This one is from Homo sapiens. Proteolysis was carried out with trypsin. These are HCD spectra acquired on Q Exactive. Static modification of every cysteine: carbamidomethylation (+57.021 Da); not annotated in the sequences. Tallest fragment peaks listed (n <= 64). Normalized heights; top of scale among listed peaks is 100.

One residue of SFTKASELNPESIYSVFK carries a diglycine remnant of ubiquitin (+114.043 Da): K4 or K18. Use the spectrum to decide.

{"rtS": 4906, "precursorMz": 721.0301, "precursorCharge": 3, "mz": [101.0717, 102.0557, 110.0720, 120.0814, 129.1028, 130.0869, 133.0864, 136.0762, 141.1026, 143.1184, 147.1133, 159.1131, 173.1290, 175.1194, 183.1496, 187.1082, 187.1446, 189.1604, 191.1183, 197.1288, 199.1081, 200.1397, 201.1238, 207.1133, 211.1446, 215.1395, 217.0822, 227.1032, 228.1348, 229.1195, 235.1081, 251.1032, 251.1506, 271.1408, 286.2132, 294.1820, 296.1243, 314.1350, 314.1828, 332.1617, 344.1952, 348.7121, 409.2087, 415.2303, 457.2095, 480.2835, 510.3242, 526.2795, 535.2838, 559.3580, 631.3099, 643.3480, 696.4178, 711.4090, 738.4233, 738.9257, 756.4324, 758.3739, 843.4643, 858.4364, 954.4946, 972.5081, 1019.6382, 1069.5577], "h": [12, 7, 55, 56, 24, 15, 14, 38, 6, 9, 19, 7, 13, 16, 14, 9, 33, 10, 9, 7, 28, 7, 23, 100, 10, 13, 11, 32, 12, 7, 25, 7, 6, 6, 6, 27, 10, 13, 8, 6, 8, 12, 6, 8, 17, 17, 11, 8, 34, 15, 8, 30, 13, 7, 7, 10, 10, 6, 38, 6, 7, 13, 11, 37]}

With the modification at K4, the peptide reads SFTK[+114.0429]ASELNPESIYSVFK. Agreement with y5 at 643.3480, y7 at 843.4643 and y9 at 1069.5577 is found for K4 but not for K18.

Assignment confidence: very strong
Interpreted peaks: 102.06 imm. E, 120.08 imm. F, 129.10 y1-H2O, 130.09 y1-NH3, 136.08 imm. Y, 147.11 y1, 159.11 int. SV-CO, 173.13 int. SI-CO, 187.11 int. SV, 197.13 y3++, 199.11 int. PE-CO, 200.14 int. LN-CO, 201.12 int. SI, 207.11 a2, 217.08 int. SE, 227.10 int. PE, 228.13 int. LN, 235.11 b2, 251.10 int. YS, 294.18 y2, 296.12 int. PES-H2O, 314.14 int. PES, 314.18 int. K[+114.0429]A, 344.20 int. TK[+114.0429], 415.23 int. TK[+114.0429]A, 480.28 y4, 526.28 y9-H2O++, 535.28 y9++, 643.35 y5, 738.42 y6-H2O, 756.43 y6, 843.46 y7, 954.49 y8-H2O, 972.51 y8, 1069.56 y9